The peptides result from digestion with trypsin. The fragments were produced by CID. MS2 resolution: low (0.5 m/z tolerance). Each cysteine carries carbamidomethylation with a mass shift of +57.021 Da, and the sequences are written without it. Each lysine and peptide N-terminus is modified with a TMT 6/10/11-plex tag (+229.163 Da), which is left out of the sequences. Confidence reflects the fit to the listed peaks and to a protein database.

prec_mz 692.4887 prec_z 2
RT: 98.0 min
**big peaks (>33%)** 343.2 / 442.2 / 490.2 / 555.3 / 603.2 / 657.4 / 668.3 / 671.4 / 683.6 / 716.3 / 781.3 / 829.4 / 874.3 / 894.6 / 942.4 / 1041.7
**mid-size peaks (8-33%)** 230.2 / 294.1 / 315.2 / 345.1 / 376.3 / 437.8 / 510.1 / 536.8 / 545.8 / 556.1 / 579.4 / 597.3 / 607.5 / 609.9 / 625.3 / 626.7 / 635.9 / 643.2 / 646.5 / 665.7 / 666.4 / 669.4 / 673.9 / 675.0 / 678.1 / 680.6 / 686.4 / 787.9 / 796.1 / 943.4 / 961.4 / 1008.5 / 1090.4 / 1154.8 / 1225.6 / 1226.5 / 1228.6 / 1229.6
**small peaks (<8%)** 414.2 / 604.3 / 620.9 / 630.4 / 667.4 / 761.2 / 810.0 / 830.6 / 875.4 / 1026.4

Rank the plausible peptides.
LVIILLNK [99%]

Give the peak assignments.
a1 (315.2) | b1 (343.2) | y1 (376.3) | a2 (414.2) | b2 (442.2) | y2 (490.2) | b3 (555.3) | b3 isotope (556.1) | y3 (603.2) | y3 isotope (604.3) | b4 (668.3) | b4 isotope (669.4) | prec-H2O^2+ (683.6) | y4 (716.3) | b5 (781.3) | y5 (829.4) | b6 (894.6) | y6 (942.4) | y6 isotope (943.4) | b7 (1008.5) | y7 (1041.7)

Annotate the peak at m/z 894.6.
The ion b6 accounts for m/z 894.6: the first 6 residues (LVIILL), charge 1+.

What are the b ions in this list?
b1, b2, b3, b4, b5, b6 and b7.